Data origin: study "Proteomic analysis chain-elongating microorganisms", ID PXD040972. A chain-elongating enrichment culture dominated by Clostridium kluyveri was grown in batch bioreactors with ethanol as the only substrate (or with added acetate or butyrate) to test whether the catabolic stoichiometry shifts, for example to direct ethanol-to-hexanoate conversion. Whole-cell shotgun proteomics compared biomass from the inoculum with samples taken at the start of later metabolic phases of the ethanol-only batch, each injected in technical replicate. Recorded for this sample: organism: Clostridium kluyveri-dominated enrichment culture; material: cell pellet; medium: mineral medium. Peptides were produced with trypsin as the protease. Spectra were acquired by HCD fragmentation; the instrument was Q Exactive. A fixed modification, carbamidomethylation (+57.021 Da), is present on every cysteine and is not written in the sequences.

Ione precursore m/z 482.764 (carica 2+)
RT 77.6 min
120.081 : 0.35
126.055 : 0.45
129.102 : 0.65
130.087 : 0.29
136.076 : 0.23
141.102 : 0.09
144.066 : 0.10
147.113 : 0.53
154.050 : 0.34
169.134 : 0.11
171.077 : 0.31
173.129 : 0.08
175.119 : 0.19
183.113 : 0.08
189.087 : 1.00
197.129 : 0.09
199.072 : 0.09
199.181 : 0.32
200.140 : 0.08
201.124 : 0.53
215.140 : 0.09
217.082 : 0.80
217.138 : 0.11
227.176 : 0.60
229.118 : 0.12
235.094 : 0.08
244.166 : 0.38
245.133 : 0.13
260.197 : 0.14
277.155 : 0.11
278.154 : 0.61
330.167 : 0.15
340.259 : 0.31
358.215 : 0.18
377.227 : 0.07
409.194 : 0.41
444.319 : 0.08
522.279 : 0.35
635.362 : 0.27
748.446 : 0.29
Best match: SELLLMMK
Estimated confidence: 99%
PTMs: none
Theoretical neutral mass: 963.5133 Da
Share of listed intensity explained: 63%
Stretches of unproven order: S1-E2
Peak annotations:
mz,ion
189.087,a2
217.082,b2
129.102,y1-18
278.154,y2
227.176,int. LL
147.113,y1
409.194,y3
522.279,y4
199.181,int. LL-28
340.259,int. LLL
748.446,y6
130.087,y1-17
635.362,y5
358.215,int. LLM
330.167,b3
245.133,int. LM
217.138,int. LM-28
199.072,b2-18